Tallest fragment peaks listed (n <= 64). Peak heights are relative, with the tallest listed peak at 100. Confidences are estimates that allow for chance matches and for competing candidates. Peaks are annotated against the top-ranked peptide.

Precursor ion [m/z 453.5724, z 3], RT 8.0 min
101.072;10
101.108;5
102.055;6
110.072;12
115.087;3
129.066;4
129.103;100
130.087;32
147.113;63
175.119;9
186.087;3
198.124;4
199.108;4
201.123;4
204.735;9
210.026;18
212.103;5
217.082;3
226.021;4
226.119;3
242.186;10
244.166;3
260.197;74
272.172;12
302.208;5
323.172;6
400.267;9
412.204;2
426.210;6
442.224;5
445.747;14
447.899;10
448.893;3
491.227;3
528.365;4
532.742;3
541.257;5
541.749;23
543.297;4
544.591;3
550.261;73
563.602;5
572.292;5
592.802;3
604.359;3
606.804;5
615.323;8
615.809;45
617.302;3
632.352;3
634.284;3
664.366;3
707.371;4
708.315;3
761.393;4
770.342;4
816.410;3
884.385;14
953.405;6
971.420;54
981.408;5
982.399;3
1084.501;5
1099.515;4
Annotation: 101.108 a1; 102.055 immonium E; 129.103 y1-H2O; 130.087 y1-NH3; 147.113 y1; 198.124 b2-H2O; 199.108 b2-NH3; 212.103 int(PN); 217.082 int(TD); 242.186 y2-H2O; 260.197 y2; 442.224 b8^2+; 447.899 precursor-NH3^3+; 541.257 b10-H2O^2+; 541.749 b10-NH3^2+; 543.297 b5; 550.261 b10^2+; 572.292 y10^2+; 606.804 b11^2+; 615.809 y11^2+; 816.410 y7; 1099.515 b10
Sequence: KSNGRPNETDIK
Match confidence: high, 99%
Mods: none
Calculated monoisotopic mass: 1357.6950 Da
Precursor error: +0.3 ppm
Organism: Homo sapiens

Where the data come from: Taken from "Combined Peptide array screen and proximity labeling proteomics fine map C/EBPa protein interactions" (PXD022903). The sample under study is from Homo sapiens. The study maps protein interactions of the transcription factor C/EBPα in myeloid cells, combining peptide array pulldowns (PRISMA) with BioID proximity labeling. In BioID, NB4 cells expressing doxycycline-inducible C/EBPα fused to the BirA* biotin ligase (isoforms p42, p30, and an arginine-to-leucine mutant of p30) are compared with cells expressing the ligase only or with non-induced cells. NB4 cells grown with 1 mM biotin and doxycycline for 24 h, RIPA lysis, neutravidin-agarose pulldown, LysC/trypsin digestion, C18 stage tips; Easy-nLC1200, 2 h C18 gradient, Q Exactive HF-X, DDA top20, label-free quantification. Sample conditions: strain: NB4; material: cells; genotype: BirA* ligase only (control); extract: neutravidin pulldown of biotinylated proteins; method: BioID, label-free DDA, Q Exactive HF-X. The sample was digested using trypsin. The peptide ions were fragmented by HCD.